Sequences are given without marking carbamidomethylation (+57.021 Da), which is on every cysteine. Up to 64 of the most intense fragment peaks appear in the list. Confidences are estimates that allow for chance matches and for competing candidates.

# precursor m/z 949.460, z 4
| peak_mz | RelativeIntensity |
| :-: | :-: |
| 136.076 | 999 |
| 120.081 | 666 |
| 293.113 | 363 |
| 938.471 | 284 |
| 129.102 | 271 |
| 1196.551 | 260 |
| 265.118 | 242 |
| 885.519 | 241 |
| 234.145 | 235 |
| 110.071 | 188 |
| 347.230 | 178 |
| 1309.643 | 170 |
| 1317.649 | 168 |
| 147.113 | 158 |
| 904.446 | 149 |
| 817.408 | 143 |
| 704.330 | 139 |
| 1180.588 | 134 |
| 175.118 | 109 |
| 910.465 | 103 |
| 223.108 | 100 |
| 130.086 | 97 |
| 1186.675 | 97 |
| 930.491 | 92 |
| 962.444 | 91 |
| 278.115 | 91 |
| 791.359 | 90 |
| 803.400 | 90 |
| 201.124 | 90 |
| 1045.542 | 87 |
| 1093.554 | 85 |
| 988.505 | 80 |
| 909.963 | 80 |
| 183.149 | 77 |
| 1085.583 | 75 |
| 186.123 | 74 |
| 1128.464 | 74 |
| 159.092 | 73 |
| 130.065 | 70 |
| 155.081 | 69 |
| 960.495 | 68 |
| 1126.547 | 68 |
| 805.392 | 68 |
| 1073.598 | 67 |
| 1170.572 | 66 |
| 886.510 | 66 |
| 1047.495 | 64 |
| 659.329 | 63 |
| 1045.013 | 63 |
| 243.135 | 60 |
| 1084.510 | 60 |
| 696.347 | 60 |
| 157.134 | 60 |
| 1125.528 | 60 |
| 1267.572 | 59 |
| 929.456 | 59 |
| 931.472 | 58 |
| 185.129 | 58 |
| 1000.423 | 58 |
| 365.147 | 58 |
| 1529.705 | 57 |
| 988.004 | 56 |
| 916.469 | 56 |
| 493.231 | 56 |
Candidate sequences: {"YEISPDKEYALFSYNVGPIYQHSYTGYYVLSK": "confident"}
Molecular formula: C180H252N38O53
Monoisotopic mass: 3793.8192 Da
Bond coverage: 17 of 31
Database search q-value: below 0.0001
From protein: A-type potassium channel modulatory protein DPP6 (DPP6, A0A5F9CZP5)
Species: Oryctolagus cuniculus
Order taken from the database: Y1-E2, I3-S4, P5-E8, Y9-A10, F12-S13, P18-Q21, T25-V29
Annotation: Imm-Y at 136.076; Imm-F at 120.081; b_2 at 293.113; y_16(2+) at 938.471; y_1-H2O at 129.102; b_10 at 1196.551; a_2 at 265.118; y_2 at 234.145; Imm-H at 110.071; y_3 at 347.230; b_11 at 1309.643; y_11 at 1317.649; y_1 at 147.113; PDKEYA internal at 704.330; y_10 at 1180.588; y_15(2+) M+1 at 910.465; y_1-NH3 at 130.086; y_8 at 930.491; b_8 at 962.444; YN internal at 278.115; IS internal at 201.124; y_9 at 1093.554; y_17(2+) M+1 at 988.505; y_15(2+) at 909.963; GP internal at 155.081; y_19(2+) at 1126.547; y_11(2+) at 659.329; y_18(2+) at 1045.013; EI internal at 243.135; AL-CO internal at 157.134; y_16-H2O(2+) at 929.456; AL internal at 185.129; SYN internal at 365.147; y_17(2+) at 988.004; b_4 at 493.231

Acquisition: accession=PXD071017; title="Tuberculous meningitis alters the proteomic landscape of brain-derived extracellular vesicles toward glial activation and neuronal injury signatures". The sample comes from Oryctolagus cuniculus. The sample: material: brain-derived extracellular vesicles. Digestion protease: trypsin. Data acquired on Orbitrap Exploris 240.